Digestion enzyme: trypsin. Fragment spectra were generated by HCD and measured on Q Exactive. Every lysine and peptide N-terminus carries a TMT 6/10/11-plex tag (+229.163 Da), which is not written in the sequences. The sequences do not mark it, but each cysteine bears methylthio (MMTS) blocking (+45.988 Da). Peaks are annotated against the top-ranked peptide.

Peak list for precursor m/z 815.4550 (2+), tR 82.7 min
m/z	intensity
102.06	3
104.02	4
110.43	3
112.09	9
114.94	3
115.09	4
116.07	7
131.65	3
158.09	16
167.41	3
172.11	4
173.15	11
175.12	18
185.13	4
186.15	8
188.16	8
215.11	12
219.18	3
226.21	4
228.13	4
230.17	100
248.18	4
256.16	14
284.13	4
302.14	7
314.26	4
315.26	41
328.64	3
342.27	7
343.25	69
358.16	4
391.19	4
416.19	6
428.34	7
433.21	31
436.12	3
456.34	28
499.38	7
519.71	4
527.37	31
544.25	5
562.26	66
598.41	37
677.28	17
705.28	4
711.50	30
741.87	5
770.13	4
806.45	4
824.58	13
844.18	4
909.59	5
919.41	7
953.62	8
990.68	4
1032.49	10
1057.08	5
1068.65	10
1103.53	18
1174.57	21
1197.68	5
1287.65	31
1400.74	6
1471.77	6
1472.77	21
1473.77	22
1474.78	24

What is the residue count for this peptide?
A total of 14 residues.

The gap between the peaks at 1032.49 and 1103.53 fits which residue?
Subtraction gives 71.04, which matches the residue mass of alanine (A) (71.04).

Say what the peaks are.
m/z 175.12: y1
m/z 433.21: y5
m/z 562.26: y6
m/z 677.28: y7
m/z 919.41: y9
m/z 1032.49: y10
m/z 1103.53: y11
m/z 1174.57: y12
m/z 1287.65: y13
m/z 343.25: b1
m/z 456.34: b2
m/z 527.37: b3
m/z 598.41: b4
m/z 711.50: b5
m/z 824.58: b6
m/z 953.62: b7
m/z 1068.65: b8
m/z 1197.68: b9
m/z 158.09: y1-NH3
m/z 215.11: y2-NH3
m/z 302.14: y3-NH3
m/z 416.19: y5-NH3
m/z 544.25: y6-H2O
m/z 315.26: a1
m/z 428.34: a2
m/z 499.38: a3
m/z 806.45: precursor-H2O^2
m/z 185.13: int(LA)
m/z 256.16: int(LAA)
m/z 358.16: int(LED)
m/z 102.06: imm(E)
m/z 112.09: imm(R-NH3)
m/z 230.17: tag ion

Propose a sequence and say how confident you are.
  LLAALLEDEGGSGR 99%